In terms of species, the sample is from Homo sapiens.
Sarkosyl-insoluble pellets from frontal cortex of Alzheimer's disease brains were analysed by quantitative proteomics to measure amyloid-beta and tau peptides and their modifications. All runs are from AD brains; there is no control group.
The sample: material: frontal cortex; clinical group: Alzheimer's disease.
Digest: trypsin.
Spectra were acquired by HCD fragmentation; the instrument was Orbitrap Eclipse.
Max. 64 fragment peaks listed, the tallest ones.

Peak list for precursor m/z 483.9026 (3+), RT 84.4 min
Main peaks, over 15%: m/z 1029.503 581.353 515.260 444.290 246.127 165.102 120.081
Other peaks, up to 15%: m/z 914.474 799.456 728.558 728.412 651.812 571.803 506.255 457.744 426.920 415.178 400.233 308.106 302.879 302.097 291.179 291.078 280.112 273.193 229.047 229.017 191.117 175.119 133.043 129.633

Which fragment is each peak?
immonium F	120.081
immonium C(cam)	133.043
y1	175.119
a2	280.112
y5++	291.179
internal DDA	302.097
b2	308.106
y7++	400.233
y4	444.290
y8++	457.744
y9-H2O++	506.255
y9++	515.260
y10++	571.803
y5	581.353
y11++	651.812
y6	728.412
y7	799.456
y8	914.474
y9	1029.503

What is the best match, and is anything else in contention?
{"FC[+57.0215]IDDAFHGLVR": 0.99}

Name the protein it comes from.
GTP-binding protein Rit2 (RIT2, Q99578), residues 168 to 179.

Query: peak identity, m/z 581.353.
The ion y5 gives the peak at m/z 581.353; it corresponds to the last 5 residues (HGLVR), charge 1+.

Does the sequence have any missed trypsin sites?
It has none.